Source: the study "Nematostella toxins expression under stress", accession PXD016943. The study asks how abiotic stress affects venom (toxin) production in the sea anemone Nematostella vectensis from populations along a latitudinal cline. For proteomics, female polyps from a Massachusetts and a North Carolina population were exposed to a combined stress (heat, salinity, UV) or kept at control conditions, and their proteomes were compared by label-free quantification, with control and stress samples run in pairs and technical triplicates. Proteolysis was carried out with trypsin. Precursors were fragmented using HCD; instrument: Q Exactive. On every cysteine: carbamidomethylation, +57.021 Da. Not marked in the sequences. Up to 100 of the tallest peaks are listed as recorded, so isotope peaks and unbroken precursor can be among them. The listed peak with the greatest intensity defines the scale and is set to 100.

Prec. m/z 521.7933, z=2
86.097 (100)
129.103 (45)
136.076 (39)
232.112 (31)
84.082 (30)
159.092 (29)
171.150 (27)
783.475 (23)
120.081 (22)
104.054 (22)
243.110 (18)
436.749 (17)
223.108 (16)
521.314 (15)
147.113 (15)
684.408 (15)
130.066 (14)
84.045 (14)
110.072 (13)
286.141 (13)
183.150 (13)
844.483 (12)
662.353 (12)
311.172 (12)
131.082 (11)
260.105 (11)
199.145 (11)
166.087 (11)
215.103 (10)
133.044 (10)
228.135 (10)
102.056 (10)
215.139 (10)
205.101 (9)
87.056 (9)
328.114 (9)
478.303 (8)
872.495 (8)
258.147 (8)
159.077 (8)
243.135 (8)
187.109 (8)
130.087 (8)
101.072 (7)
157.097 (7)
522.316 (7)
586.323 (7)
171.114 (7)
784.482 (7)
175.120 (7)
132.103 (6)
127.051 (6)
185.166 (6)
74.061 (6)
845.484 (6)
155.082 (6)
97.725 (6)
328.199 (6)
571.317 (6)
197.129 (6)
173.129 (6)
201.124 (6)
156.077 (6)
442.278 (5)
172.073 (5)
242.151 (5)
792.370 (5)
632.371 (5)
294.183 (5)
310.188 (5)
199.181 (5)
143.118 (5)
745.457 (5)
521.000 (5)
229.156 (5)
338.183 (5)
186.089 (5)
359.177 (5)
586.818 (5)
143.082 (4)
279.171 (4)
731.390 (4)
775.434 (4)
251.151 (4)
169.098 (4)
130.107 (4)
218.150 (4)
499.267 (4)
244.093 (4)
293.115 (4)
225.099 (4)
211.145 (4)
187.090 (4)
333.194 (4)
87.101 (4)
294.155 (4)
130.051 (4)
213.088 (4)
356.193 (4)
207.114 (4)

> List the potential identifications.
CVVIEIGPR
How sure: probable, 95%
Not ruled out: nothing close

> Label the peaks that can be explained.
86.097: immonium L/I; 232.112: a2; 783.475: y7; 684.408: y6; 84.045: immonium E-H2O; 260.105: b2; 133.044: a1; 102.056: immonium E; 784.482: y7 isotope; 175.120: y1; 571.317: y5; 442.278: y4; 359.177: b3; 87.101: immonium L/I isotope

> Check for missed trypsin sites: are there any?
Missed cleavages: none.

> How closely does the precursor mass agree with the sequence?
Calculated m/z: 521.7893; error: +7.6 ppm.

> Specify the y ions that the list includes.
y1, y4, y5, y6 and y7.

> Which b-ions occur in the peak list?
b2 and b3.